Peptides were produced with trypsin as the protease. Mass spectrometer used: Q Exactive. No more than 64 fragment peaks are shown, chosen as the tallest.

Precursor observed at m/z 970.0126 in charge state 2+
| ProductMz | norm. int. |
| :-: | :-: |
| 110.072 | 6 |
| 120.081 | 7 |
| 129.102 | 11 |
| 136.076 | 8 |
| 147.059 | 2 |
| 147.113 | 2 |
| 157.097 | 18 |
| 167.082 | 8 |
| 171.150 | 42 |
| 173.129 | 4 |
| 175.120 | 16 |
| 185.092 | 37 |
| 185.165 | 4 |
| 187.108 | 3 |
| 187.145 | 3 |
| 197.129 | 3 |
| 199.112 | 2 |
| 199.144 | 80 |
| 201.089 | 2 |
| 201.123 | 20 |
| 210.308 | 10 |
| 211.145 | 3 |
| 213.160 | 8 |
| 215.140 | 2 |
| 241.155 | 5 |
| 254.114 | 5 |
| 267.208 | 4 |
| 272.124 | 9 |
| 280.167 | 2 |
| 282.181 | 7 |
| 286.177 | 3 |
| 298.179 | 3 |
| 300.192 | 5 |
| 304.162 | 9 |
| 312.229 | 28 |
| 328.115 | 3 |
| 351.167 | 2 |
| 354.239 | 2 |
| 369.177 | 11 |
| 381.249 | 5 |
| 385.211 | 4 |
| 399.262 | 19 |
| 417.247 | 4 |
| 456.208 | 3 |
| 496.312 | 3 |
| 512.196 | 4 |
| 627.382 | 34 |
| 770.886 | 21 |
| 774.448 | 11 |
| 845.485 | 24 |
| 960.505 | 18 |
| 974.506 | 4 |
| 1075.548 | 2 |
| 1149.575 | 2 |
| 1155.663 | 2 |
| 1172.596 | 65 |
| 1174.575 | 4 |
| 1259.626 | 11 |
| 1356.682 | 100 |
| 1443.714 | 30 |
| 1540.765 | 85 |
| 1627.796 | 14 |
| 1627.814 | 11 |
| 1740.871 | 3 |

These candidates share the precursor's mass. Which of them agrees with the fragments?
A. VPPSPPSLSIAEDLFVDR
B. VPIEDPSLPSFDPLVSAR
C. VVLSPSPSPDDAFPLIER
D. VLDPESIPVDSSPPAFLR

Option C. Compare the matched b and y ions: 2 for A, 2 for B, 20 for C and 2 for D.

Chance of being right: 99%
Assignments:
120.08  imm(F)
157.10  internal SP-CO
167.08  internal SP-H2O
171.15  a2+
173.13  internal LS-CO
175.12  y1+
185.09  internal SP
185.17  internal VL-CO
199.14  b2+
201.12  internal LS
211.15  internal PL
213.16  internal VL
254.11  internal SPS-H2O
272.12  internal SPS
280.17  internal LSP-H2O
282.18  internal VLS-H2O
298.18  internal LSP
300.19  internal VLS
304.16  y2+
312.23  b3+
328.12  internal PDD
369.18  internal SPSP
381.25  b4-H2O+
385.21  internal LSPS
399.26  b4+
417.25  y3+
496.31  b5+
512.20  internal PSPDD
627.38  y5+
770.89  y14++
774.45  y6+
845.49  y7+
960.51  y8+
1075.55  y9+
1172.60  y10+
1259.63  y11+
1356.68  y12+
1443.71  y13+
1540.77  y14+
1627.80  y15+
1740.87  y16+